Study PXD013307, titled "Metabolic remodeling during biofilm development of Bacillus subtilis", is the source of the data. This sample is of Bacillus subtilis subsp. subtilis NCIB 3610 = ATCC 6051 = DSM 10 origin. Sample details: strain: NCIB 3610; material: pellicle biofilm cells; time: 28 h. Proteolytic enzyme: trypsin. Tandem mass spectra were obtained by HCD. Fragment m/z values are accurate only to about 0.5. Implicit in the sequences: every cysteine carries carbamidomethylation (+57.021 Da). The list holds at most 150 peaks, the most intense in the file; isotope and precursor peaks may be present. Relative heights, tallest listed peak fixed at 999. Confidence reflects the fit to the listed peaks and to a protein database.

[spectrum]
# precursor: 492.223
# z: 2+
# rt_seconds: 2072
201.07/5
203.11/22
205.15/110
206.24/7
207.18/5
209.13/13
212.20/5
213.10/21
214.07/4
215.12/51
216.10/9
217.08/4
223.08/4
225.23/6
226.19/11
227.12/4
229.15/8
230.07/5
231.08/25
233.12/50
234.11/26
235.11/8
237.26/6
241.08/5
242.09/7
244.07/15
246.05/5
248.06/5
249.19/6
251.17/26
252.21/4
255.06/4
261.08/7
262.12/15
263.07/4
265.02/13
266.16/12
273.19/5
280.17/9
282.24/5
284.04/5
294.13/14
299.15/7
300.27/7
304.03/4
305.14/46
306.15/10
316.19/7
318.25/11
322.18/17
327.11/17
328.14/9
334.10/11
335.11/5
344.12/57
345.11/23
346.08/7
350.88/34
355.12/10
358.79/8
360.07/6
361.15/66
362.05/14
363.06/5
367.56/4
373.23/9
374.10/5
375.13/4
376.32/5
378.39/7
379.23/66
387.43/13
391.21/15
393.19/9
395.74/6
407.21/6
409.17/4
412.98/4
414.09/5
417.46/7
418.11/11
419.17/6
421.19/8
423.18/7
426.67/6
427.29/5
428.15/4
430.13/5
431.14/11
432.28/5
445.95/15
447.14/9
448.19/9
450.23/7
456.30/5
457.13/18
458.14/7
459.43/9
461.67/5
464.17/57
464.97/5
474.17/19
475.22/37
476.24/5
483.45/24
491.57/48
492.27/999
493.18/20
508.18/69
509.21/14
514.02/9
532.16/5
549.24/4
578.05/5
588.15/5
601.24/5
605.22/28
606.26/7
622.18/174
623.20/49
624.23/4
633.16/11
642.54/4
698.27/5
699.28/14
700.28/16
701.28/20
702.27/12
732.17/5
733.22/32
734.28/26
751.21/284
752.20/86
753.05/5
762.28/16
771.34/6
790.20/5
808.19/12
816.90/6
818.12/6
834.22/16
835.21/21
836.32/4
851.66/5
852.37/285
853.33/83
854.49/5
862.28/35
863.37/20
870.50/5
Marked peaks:
* 852.37 = y6+
* 751.21 = y5+
* 622.18 = y4+
* 205.15 = a2+
* 752.20 = y5+ iso1
* 853.33 = y6+ iso1
* 508.18 = y3+
* 361.15 = y2+
* 215.12 = b2-H2O+
* 233.12 = b2+
* 733.22 = y5-H2O+
* 483.45 = precursor-H2O++
* 362.05 = y2+ iso1
* 509.21 = y3+ iso1
* 334.10 = a3+
Proposed sequence: MTENFWR [0.99]
Mods: none
Formula: C44H62N12O12S
Bond coverage: 5 of 6
Protein's organism: Bacillus subtilis
Observed mass: 982.431 Da